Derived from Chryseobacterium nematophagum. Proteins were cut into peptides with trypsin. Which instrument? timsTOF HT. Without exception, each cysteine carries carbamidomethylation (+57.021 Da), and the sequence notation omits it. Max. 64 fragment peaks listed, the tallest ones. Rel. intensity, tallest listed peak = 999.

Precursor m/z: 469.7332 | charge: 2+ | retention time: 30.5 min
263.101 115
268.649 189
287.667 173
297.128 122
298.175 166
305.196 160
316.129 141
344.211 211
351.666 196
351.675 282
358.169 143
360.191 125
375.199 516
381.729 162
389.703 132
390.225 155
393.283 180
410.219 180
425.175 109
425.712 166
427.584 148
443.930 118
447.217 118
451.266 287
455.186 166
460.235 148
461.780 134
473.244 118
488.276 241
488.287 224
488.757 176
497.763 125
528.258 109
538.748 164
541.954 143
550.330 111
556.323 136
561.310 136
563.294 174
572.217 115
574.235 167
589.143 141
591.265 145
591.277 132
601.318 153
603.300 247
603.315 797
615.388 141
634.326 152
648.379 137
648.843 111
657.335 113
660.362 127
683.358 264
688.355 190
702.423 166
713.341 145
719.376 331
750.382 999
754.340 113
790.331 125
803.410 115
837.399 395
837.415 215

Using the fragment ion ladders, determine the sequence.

The 2+ precursor at m/z 469.7332 corresponds to a neutral mass of 937.452 Da.

In the y series, reading runs from the C-terminus and begins at water plus a proton (19.018):
y? 375.199: +356.181 = an open gap
y? 488.287: +113.088 = L/I
y? 603.315: +115.028 = D
y? 750.382: +147.067 = F
y? 837.415: +87.033 = S
What is left from the last y ion to MH+: 101.04 = T

Putting the steps together: TSFDL<gap 356.181>. This is not a full sequence. L stands for leucine or isoleucine, which have the same mass.

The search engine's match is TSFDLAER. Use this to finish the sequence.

356.181 = AER (calculated 356.181)
Its calculated mass is 937.451 Da, and the precursor gives 937.452.

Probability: 0.99
Labelled peaks: 375.199 -> y3; 488.287 -> y4; 603.315 -> y5; 750.382 -> y6; 837.415 -> y7; 358.169 -> y3-NH3